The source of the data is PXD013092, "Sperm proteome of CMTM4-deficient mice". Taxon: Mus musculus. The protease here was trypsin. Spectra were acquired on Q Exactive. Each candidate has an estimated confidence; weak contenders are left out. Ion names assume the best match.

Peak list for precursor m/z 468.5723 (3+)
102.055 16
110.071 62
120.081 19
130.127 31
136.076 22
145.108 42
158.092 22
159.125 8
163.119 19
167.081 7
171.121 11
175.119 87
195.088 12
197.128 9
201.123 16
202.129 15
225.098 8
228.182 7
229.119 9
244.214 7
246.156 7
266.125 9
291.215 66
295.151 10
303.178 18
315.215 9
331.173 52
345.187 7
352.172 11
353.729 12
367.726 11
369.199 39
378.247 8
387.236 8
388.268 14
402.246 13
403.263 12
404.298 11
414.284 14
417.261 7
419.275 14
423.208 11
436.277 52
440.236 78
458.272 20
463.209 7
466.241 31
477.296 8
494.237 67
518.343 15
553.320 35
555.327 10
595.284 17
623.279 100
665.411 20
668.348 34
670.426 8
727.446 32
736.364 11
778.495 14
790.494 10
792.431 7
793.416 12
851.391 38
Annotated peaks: 175.119 y1 +R; 369.199 y3 +GH; 440.236 y4 +A; 553.320 y5 +I; 668.348 y6 +D; 202.129 b1 +[iTRAQ4plex]-G; 331.173 b2 +E; 494.237 b3 +Y; 623.279 b4 +E; 736.364 b5 +I; 851.391 b6 +D; 158.092 y1-NH3; 295.151 y2-NH3; 352.172 y3-NH3; 423.208 y4-NH3; 303.178 a2; 466.241 a3; 595.284 a4; 195.088 int GH; 201.123 int ID-CO; 229.119 int ID; 266.125 int AGH; 102.055 imm. E; 110.071 imm. H; 136.076 imm. Y; 145.108 whole tag
Possible identities: {"[iTRAQ4plex]-GEYEIDIAGHR": "99%"}
Mods: an iTRAQ 4-plex tag on the N-terminus; Elemental formula: C58[13C]3H94N17[15N]O20; Theoretical neutral mass: 1402.6963 Da; Intensity explained: 61%; Backbone bonds with an ion: 9 of 10; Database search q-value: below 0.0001; Residues the ladder does not order: G9-H10